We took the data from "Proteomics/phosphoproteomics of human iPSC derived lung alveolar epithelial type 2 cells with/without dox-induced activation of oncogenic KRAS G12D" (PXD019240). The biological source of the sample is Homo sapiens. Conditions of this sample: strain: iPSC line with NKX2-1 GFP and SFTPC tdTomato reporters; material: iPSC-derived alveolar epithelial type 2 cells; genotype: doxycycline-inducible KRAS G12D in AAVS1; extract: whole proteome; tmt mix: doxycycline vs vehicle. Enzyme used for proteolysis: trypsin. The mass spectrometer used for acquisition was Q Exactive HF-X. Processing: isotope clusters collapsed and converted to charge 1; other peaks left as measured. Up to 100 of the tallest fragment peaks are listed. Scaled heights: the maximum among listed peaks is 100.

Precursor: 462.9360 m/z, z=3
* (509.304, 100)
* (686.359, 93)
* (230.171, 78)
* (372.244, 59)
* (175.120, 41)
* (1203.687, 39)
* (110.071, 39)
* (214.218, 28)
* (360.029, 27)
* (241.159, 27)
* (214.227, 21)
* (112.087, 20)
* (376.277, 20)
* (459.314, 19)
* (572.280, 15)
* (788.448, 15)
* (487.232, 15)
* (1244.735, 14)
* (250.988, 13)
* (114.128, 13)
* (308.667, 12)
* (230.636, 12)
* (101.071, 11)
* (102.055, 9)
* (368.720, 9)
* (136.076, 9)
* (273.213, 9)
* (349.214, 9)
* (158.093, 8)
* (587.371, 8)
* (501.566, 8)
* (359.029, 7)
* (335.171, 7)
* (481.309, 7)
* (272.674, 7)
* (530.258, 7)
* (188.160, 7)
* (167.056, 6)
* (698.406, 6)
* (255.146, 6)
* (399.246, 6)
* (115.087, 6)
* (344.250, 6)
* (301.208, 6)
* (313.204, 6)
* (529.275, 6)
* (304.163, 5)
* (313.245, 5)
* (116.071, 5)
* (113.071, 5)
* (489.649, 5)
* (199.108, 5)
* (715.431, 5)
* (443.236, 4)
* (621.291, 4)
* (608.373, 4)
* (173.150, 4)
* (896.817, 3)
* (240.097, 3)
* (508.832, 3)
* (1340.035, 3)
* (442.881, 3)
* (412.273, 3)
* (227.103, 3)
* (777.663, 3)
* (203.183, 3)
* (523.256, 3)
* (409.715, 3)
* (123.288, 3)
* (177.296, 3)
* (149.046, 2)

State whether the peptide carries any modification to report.
Yes. Modification entry: a TMT 6/10/11-plex tag on the N-terminus, oxidation on M7 and a TMT 6/10/11-plex tag on K8.

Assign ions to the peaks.
101.071 is immonium Q; 110.071 is immonium H; 230.171 is intact tag; 273.213 is a1; 301.208 is b1; 344.250 is a2; 368.720 is b5++; 372.244 is b2; 376.277 is y1; 459.314 is y2-CH4SO; 481.309 is a3; 509.304 is b3; 587.371 is y3-CH4SO; 608.373 is b4; 715.431 is y4-CH4SO

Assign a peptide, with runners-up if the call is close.
[+229.1629]-AAHVQQM[+15.9949]K[+229.1629]
Certainty: fairly high